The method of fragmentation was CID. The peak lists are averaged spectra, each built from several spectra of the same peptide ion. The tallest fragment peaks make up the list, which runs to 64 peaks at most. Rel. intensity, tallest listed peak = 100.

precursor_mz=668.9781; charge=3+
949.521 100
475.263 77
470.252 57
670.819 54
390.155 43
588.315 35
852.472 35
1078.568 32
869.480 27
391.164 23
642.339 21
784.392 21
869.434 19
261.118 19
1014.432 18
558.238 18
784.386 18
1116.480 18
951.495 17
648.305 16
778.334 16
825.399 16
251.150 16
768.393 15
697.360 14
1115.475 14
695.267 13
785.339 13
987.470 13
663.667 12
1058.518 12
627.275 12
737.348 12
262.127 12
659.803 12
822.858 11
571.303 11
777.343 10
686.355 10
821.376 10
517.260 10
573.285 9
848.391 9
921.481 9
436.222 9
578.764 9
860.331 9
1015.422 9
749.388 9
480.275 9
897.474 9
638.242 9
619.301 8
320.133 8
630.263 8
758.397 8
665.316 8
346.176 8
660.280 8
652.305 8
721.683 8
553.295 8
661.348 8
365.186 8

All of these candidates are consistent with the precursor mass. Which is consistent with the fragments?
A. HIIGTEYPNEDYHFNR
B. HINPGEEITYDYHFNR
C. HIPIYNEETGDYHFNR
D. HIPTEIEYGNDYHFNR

Answer: B (HINPGEEITYDYHFNR). The counts of b and y ions that match are 5 for A, 10 for B, 4 for C and 4 for D.

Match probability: 99%
Assigned peaks:
1014.432 y7
558.238 y8 2+
1116.480 y8 13C
648.305 b6
251.150 b2
1115.475 y8
785.339 b13 2+
777.343 b7
573.285 y4
436.222 y3
1015.422 y7 13C
365.186 b3